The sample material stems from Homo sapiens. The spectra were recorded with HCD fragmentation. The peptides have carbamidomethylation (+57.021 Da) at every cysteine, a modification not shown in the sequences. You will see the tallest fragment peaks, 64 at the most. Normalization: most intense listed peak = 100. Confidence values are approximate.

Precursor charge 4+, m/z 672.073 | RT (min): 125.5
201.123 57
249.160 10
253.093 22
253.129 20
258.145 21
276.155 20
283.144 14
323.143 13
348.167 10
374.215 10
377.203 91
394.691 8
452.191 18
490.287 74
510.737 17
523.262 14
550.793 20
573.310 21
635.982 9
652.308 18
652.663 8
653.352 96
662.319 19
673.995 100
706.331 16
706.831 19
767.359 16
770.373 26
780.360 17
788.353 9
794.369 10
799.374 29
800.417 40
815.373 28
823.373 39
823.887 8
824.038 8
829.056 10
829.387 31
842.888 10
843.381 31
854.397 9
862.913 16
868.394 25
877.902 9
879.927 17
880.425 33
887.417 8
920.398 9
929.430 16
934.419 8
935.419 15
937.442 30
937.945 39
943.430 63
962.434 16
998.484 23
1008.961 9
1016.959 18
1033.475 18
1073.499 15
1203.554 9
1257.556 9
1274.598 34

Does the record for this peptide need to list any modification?
Modifications to report: none.

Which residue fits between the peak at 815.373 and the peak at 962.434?
That is a gap of 147.061, so it matches phenylalanine (F) (residue mass 147.068).

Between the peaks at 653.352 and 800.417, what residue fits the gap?
gap=147.065; residue=phenylalanine (F); residue mass=147.068

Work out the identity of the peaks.
201.123 b2
253.129 b5-H2O(2+)
258.145 y2-H2O
276.155 y2
323.143 int(ANH)
377.203 y3
452.191 int(ANHE)
490.287 y4
523.262 b5
652.308 b6
653.352 y5
706.331 b12(2+)
706.831 b12(2+) iso1
767.359 y19(3+)
799.374 b14(2+)
800.417 y6
815.373 b7
829.056 y21(3+)
842.888 b15(2+)
877.902 b16-NH3(2+)
934.419 b17-H2O(2+)
943.430 b17(2+)
962.434 b8
1008.961 y17-NH3(2+)
1016.959 b18(2+)
1033.475 b9
1073.499 y18-NH3(2+)
1203.554 y10
1257.556 y11-NH3

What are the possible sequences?
SLANHEYFALQHADSSNFYITEK
Chance of being right: 99%

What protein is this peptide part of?
Engulfment and cell motility protein 1 (ELMO1, Q92556), residues 42 to 64.

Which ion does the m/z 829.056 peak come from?
It is y21(3+) at m/z 829.056: the last 21 residues (ANHEYFALQHADSSNFYITEK), charge 3+.

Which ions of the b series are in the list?
b2, b5, b6, b7, b8, b9, b12, b14, b15, b17 and b18.

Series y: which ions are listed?
y2, y3, y4, y5, y6, y10, y19 and y21.